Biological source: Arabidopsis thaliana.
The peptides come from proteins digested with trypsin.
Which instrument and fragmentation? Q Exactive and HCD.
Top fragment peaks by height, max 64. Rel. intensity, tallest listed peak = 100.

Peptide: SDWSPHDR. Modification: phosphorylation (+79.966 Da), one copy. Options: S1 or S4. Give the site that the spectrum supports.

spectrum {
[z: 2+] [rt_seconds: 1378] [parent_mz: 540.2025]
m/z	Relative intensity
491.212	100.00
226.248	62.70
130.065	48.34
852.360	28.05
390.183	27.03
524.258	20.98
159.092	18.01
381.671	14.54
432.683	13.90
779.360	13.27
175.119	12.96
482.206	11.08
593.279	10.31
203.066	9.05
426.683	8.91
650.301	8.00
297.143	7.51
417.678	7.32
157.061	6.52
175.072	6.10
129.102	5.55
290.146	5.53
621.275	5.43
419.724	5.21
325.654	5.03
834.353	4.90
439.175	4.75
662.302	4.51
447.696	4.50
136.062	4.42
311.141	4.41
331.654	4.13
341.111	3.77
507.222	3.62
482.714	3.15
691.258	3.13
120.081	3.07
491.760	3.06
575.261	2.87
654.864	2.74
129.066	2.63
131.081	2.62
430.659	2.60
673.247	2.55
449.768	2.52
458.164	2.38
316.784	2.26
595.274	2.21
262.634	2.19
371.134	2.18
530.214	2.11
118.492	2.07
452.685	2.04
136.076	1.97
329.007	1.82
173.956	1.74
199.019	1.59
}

Placement on S4 fits b2 at 203.066, y6++ at 439.175 and y5 at 691.258; placement on S1 does not. SDWS(ph)PHDR, with S4 as the site.

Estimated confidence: 99%
Peak assignments: y1 (175.119), y2 (290.146), y4 (524.258), y4++ (262.634), y5 (691.258), y6++ (439.175), b2 (203.066), y5-H3PO4 (593.279), y5-H2O (673.247), y5-H3PO4++ (297.143), y6-H3PO4 (779.360), y6-H3PO4++ (390.183), y6-NH3++ (430.659), y7-H3PO4++ (447.696), b3-H2O (371.134), b4-H3PO4 (458.164), a2 (175.072), precursor-H3PO4++ (491.212), W immonium (159.092)